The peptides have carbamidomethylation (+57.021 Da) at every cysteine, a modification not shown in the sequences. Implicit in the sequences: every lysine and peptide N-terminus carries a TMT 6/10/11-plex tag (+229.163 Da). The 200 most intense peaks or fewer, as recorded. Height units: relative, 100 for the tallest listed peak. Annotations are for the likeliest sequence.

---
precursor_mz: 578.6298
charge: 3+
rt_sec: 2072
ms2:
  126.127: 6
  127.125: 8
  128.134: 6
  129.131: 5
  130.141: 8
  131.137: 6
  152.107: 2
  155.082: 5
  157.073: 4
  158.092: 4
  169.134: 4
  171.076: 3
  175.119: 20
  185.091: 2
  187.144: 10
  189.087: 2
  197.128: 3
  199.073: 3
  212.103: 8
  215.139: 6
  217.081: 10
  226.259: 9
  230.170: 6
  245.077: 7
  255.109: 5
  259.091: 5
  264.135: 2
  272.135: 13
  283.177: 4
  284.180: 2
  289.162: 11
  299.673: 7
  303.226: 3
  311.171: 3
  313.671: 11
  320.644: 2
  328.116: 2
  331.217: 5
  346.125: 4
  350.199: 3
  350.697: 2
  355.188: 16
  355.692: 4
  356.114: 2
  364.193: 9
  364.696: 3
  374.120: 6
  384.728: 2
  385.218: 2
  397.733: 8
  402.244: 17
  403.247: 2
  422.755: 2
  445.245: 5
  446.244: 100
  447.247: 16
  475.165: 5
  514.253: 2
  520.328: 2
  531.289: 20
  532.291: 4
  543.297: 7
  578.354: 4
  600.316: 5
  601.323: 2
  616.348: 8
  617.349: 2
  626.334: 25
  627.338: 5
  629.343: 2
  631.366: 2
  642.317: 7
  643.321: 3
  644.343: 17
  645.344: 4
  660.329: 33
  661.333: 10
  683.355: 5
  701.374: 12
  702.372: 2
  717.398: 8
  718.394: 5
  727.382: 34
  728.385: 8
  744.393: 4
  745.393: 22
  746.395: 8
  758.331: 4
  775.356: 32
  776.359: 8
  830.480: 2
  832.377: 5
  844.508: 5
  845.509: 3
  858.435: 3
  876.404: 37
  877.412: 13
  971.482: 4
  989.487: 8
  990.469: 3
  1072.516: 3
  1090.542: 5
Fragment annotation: 175.12 y1 +R; 289.16 y2 +N; 402.24 y3 +I; 531.29 y4 +E; 660.33 y5 +E; 775.36 y6 +D; 876.40 y7 +T; 989.49 y8 +L; 1090.54 y9 +T; 331.22 b1 +T; 446.24 b2 +D; 543.30 b3 +P; 644.34 b4 +T; 745.39 b5 +T; 158.09 y1-17; 272.14 y2-17; 385.22 y3-17; 642.32 y5-18; 758.33 y6-17; 971.48 y8-18; 1072.52 y9-18; 626.33 b4-18; 727.38 b5-18; 303.23 a1; 616.35 a4; 717.40 a5; 187.14 int. TL-28; 189.09 int. TD-28; 197.13 int. TL-18; 199.07 int. TD-18; 215.14 int. TL; 217.08 int. TD; 245.08 int. DE; 259.09 int. EE; 328.12 int. TDE-18; 346.13 int. TDE; 374.12 int. DEE; 475.17 int. TDEE; 230.17 cleaved tag; 126.13 reporter; 127.13 reporter; 128.13 reporter; 129.13 reporter; 130.14 reporter; 131.14 reporter; 403.25 y3 iso1; 447.25 b2 iso1; 532.29 y4 iso1; 617.35 a4 iso1; 627.34 b4-18 iso1; 643.32 y5-18 iso1; 645.34 b4 iso1; 661.33 y5 iso1; 728.39 b5-18 iso1; 746.40 b5 iso1; 776.36 y6 iso1; 877.41 y7 iso1
Proposed peptide: TDPTTLTDEEINR
Match confidence: 99%
Other possibilities: none close
Formula: C69[13C]4H121N18[15N]O29 | Theoretical neutral mass: 1732.8682 Da | Precursor error: -0.4 ppm | Matched intensity: 76% | Protein: C-1-tetrahydrofolate synthase, cytoplasmic (MTHFD1, P11586) | Protein positions: 505-517

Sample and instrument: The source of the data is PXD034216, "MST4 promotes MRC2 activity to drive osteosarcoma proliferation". Organism of origin: Homo sapiens. Digestion protease: trypsin. How were the spectra acquired? On Orbitrap Fusion, using HCD.